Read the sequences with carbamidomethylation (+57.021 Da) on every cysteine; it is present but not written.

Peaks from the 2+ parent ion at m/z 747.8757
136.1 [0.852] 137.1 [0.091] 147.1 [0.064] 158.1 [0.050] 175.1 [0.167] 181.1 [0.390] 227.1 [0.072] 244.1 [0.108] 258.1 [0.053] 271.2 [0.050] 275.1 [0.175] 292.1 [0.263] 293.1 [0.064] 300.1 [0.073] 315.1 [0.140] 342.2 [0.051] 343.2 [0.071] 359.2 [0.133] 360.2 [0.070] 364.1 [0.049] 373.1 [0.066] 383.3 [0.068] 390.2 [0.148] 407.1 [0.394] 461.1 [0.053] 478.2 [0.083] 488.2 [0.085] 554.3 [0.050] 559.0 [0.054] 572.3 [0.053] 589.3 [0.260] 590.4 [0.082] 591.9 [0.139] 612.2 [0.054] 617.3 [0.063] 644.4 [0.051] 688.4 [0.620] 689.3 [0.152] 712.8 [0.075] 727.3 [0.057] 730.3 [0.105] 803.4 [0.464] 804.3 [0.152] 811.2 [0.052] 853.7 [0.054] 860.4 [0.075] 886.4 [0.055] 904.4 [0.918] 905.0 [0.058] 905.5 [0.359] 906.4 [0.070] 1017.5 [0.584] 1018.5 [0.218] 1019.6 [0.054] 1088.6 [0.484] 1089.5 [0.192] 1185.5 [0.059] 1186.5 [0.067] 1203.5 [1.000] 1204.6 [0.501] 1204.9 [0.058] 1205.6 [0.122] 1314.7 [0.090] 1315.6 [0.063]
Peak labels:
- 175.1: y1
- 359.2: y3
- 488.2: y4
- 589.3: y5
- 688.4: y6
- 803.4: y7
- 904.4: y8
- 1017.5: y9
- 1088.6: y10
- 1203.5: y11
- 292.1: b2
- 407.1: b3
- 478.2: b4
- 906.4: b8
- 158.1: y1-NH3
- 271.2: y2-NH3
- 342.2: y3-NH3
- 572.3: y5-NH3
- 886.4: y8-H2O
- 1185.5: y11-H2O
- 1186.5: y11-NH3
- 1314.7: y12-NH3
- 275.1: b2-NH3
- 390.2: b3-NH3
- 461.1: b4-NH3
- 590.4: y5 isotope
- 689.3: y6 isotope
- 804.3: y7 isotope
- 1018.5: y9 isotope
- 1089.5: y10 isotope
- 1204.6: y11 isotope
- 1315.6: y12-NH3 isotope
Suggested sequence: YQDALTDVTEALR, 99%
Chemical formula: C64H103N17O24
Precursor error: +0.4 ppm
Backbone bonds with an ion: 10 of 12
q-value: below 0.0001
Protein match: Tetratricopeptide TPR_2 (Tery_3314, Q10ZA6)
Precursor neutral mass: 1493.737 Da

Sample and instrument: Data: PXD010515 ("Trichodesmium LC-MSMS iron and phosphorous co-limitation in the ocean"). The sample is from Trichodesmium erythraeum IMS101. Sample conditions: strain: IMS101. Protease used: trypsin. The instrument used was Orbitrap Fusion. The fragment scans are low resolution (about ±0.5 m/z).